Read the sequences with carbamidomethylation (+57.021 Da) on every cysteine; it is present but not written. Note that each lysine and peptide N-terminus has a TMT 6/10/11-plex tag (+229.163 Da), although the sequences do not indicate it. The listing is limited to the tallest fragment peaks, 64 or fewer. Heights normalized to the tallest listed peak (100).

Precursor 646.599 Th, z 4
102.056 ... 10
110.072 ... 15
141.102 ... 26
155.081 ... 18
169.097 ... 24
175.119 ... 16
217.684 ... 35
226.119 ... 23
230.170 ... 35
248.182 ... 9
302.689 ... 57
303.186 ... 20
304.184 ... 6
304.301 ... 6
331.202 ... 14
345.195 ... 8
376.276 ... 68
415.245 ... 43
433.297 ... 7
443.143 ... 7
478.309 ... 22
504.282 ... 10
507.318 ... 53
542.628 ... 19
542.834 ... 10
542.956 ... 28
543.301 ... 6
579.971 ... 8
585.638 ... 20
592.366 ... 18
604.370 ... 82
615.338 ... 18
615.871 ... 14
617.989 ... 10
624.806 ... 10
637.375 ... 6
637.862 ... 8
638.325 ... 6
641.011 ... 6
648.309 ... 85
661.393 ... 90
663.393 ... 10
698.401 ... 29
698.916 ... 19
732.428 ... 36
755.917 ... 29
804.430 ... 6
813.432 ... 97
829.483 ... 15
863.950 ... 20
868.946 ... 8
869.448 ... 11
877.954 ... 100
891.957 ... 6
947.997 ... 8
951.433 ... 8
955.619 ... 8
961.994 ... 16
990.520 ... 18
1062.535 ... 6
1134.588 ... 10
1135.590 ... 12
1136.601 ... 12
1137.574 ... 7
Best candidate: KRPDEVPDDDEPAGPMK, probability 0.99
Formula: C103[13C]12H186N25[15N]3O36S
Matched intensity: 69%
Cleavages seen: 12 of 16
Neutral mass: 2582.367 Da
Order not fixed by the main ion series: K1-D4, P7-D8
Labelled peaks:
102.056 ... 10 = imm. E
110.072 ... 15 = unknown
141.102 ... 26 = PA-CO internal
155.081 ... 18 = GP internal
169.097 ... 24 = PA internal
175.119 ... 16 = unknown
217.684 ... 35 = unknown
226.119 ... 23 = PAG internal
230.170 ... 35 = intact tag
248.182 ... 9 = unknown
302.689 ... 57 = y3++
303.186 ... 20 = unknown
304.184 ... 6 = unknown
304.301 ... 6 = unknown
331.202 ... 14 = y4++
345.195 ... 8 = unknown
376.276 ... 68 = y1+
415.245 ... 43 = y6++
433.297 ... 7 = unknown
443.143 ... 7 = PDDD internal
478.309 ... 22 = b4++
504.282 ... 10 = b9+++
507.318 ... 53 = y2+
542.628 ... 19 = b10+++
542.834 ... 10 = b5++
542.956 ... 28 = unknown
543.301 ... 6 = unknown
579.971 ... 8 = unknown
585.638 ... 20 = b11+++
592.366 ... 18 = b6++
604.370 ... 82 = y3+
615.338 ... 18 = unknown
615.871 ... 14 = unknown
617.989 ... 10 = b12+++
624.806 ... 10 = unknown
637.375 ... 6 = unknown
637.862 ... 8 = unknown
638.325 ... 6 = unknown
641.011 ... 6 = unknown
648.309 ... 85 = unknown
661.393 ... 90 = y4+
663.393 ... 10 = unknown
698.401 ... 29 = b8++
698.916 ... 19 = unknown
732.428 ... 36 = y5+
755.917 ... 29 = b9++
804.430 ... 6 = b10-H2O++
813.432 ... 97 = b10++
829.483 ... 15 = y6+
863.950 ... 20 = unknown
868.946 ... 8 = b11-H2O++
869.448 ... 11 = b11-NH3++
877.954 ... 100 = b11++
891.957 ... 6 = unknown
947.997 ... 8 = unknown
951.433 ... 8 = unknown
955.619 ... 8 = b4+
961.994 ... 16 = b13++
990.520 ... 18 = unknown
1062.535 ... 6 = unknown
1134.588 ... 10 = unknown
1135.590 ... 12 = unknown
1136.601 ... 12 = unknown
1137.574 ... 7 = unknown

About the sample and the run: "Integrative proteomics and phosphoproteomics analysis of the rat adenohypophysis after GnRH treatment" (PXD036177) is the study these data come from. Origin (species): Rattus norvegicus. Digestion was done with trypsin. Spectra were acquired by HCD fragmentation; the instrument was Q Exactive HF.